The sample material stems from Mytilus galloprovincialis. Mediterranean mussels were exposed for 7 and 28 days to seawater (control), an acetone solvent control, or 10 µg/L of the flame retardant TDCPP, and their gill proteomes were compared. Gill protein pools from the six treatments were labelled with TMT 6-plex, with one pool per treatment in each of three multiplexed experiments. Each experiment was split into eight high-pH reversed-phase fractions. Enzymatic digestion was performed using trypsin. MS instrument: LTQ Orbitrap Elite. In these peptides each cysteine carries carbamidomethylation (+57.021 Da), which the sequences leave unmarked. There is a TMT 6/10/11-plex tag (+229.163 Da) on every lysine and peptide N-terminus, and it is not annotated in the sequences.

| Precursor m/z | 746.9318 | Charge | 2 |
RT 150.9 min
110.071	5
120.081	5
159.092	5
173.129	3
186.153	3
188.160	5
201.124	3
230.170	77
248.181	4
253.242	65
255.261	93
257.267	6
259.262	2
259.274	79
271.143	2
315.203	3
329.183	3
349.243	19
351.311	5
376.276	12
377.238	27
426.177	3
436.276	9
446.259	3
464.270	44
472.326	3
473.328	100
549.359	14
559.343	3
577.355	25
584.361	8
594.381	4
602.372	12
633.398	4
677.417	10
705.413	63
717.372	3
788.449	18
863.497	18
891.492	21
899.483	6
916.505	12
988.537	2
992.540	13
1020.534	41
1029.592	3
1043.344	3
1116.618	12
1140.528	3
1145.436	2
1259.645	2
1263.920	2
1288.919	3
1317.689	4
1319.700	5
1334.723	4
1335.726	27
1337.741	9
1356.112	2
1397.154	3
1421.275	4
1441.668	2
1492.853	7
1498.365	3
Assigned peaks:
  473.328 y(2)
  230.170 whole tag
  705.413 b(4)
  464.270 b(2)
  1020.534 b(6)
  377.238 b(1)
  577.355 b(3)
  891.492 b(5)
  349.243 a(1)
  788.449 y(4)
  863.497 a(5)
  549.359 a(3)
  992.540 a(6)
  376.276 y(1)
  916.505 y(5)
  602.372 y(3)
  1116.618 y(7)
  677.417 a(4)
  436.276 a(2)
  584.361 y(3)-H2O
  1492.853 precursor
  899.483 y(5)-NH3
  120.081 Imm-F
  159.092 Imm-W
  329.183 SIQ internal
  559.343 b(3)-H2O
  1029.592 y(6)
  173.129 SI-CO internal
  201.124 SI internal
  446.259 b(2)-H2O
Candidate: FSIQWEPK
Confidence: very high, 99%
Lower-ranked matches: none close
Modifications: only the fixed ones | Molecular formula: C66[13C]8H111N13[15N]2O17 | Monoisotopic mass: 1491.8491 Da | Error: -0.1 ppm | Share of listed intensity explained: 62% | Precursor neutral mass: 1491.849 Da | Residues whose order the peaks leave open: none